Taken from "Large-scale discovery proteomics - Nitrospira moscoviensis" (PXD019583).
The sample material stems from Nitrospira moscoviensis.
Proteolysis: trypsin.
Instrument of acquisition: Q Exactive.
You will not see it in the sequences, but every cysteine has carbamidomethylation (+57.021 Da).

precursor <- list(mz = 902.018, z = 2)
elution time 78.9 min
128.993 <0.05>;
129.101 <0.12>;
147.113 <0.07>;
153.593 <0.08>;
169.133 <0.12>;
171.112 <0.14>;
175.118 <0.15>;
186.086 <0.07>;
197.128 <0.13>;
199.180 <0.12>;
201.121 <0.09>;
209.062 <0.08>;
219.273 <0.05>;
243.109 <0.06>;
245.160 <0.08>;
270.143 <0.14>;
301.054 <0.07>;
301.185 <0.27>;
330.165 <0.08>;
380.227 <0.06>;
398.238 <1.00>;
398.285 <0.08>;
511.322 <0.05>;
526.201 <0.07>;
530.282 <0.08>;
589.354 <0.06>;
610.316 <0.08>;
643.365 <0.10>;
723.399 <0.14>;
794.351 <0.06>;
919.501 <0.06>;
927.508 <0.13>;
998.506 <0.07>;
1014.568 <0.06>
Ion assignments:
y1+ +K 147.113
y3+ +PG 301.185
y4+ +P 398.238
y5+ +I 511.322
b2+ +LG 171.112
y1-H2O+ 129.101
y4-H2O+ 380.227
GGQ internal 243.109
DLT internal 330.165
Interpretation: LGGQPVLQGIDLTIPPGK
Est. probability: 0.90
Modified residues: none | Calculated monoisotopic mass: 1802.0302 Da | Explained intensity: 46% | Bonds covered: 5 of 17 | Protein match: Toluene transporter subunit: ATP-binding component of ABC superfamily (yrbF, A0A0K2G874) | Organism: Nitrospira moscoviensis | Observed mass: 1802.021 Da